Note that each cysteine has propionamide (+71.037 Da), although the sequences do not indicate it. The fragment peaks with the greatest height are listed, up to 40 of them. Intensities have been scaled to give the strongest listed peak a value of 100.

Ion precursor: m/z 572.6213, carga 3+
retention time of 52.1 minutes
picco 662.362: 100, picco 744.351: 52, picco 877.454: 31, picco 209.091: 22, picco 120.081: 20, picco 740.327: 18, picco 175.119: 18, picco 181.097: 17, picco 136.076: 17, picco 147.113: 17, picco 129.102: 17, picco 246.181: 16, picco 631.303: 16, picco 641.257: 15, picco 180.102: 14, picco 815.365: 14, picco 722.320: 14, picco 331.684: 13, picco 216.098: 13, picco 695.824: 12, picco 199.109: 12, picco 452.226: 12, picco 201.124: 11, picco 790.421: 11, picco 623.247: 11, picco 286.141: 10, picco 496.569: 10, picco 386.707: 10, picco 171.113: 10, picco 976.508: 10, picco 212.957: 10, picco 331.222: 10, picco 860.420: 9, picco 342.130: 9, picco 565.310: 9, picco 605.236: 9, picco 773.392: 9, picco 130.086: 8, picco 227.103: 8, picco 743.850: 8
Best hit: M(ox)STGTFVVSQPLNYR (prob. 0.99)
Mods: oxidation on M1
Elemental formula: C75H118N20O24S
Calculated monoisotopic mass: 1714.8349 Da
Precursor mass error: +4.2 ppm
Bonds covered: 8 of 14
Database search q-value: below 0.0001
Protein match: 4-trimethylaminobutyraldehyde dehydrogenase (ALDH9A1, Q2KJH9)
Residues: 1-15
Species: Bos taurus
Observed mass: 1714.842 Da
What each peak is: imm. F = 120.081 | imm. Y = 136.076 | y1 = 175.119 | internal SQ = 216.098 | y5^2 = 331.684 | y3 = 452.226 | y4 = 565.310 | b6-H2O = 623.247 | b6 = 641.257 | y5 = 662.362 | b7-H2O = 722.320 | b7 = 740.327 | y6-NH3 = 773.392 | y6 = 790.421 | y7-NH3 = 860.420 | y7 = 877.454

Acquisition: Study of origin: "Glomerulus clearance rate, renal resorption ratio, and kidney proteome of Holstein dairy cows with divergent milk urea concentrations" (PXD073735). The biological source of the sample is Bos taurus. Conditions of this sample: strain: German Holstein; material: kidney cortex and medulla; medium: total mixed ration, 15% crude protein. Protease for the digest: trypsin. Spectrometer: Q Exactive HF.